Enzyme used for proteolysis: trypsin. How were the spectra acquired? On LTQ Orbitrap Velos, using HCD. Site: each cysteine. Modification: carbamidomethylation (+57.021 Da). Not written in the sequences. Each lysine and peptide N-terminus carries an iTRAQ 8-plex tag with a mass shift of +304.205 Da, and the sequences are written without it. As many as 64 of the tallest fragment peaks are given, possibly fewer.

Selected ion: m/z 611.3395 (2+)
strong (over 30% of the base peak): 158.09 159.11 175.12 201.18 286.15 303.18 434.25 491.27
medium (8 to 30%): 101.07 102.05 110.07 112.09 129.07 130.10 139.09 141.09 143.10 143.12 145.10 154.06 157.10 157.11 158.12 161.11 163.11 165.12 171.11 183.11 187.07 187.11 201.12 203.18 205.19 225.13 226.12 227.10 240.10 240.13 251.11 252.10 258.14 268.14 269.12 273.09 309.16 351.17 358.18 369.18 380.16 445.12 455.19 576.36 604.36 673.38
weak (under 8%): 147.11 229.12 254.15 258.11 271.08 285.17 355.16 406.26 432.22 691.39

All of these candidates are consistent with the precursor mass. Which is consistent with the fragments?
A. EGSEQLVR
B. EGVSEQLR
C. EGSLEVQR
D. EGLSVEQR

It's D: EGLSVEQR. b and y ions matched in the spectrum: 3 for A, 3 for B, 5 for C and 7 for D.

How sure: secure
Fragment annotation:
mz,ion
101.07,imm(Q)
102.05,imm(E)
112.09,imm(R-NH3)
157.11,y1-H2O
158.09,y1-NH3
175.12,y1
240.13,internal GLS-H2O
258.14,internal GLS
285.17,y2-H2O
286.15,y2-NH3
303.18,y2
406.26,a1
432.22,y3
434.25,b1
491.27,b2
576.36,a3
604.36,b3
673.38,b4-H2O
691.39,b4